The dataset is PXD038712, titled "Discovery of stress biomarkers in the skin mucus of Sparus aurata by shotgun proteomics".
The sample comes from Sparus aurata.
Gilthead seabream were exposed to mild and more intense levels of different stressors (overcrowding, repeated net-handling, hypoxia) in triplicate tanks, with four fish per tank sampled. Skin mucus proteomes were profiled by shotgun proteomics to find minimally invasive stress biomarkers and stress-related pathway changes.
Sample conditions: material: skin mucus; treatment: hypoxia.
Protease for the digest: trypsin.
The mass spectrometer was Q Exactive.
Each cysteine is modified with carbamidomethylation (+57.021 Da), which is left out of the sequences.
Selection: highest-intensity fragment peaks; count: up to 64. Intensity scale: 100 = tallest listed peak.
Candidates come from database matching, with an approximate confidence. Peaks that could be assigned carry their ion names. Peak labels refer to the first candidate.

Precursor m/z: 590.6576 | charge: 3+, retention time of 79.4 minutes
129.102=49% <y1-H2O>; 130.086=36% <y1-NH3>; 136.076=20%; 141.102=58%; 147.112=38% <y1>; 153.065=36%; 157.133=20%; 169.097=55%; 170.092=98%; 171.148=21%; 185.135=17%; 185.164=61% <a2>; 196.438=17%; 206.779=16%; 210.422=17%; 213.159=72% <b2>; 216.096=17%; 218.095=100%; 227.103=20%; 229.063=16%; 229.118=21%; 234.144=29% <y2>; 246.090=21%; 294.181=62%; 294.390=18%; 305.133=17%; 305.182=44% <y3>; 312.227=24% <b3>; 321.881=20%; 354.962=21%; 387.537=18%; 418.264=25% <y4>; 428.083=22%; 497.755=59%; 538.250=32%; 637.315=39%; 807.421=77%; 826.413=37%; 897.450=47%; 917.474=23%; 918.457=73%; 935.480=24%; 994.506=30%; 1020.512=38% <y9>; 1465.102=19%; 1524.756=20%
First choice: VLVVGNPANTNCLIASK
Chance of being right: 0.90
Mods: only the fixed ones
Bonds covered: 7 of 16
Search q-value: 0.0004
Species: Sparus aurata
Order taken from the database: V1-L2, V4-A8, N9-L13
Likely interfering peptide: NMQGLVEDFK/2 at m/z 590.79, with 246.090 -> b2; 294.181 -> y2; 538.250 -> y4; 637.315 -> y5; 807.421 -> y7; 935.480 -> y8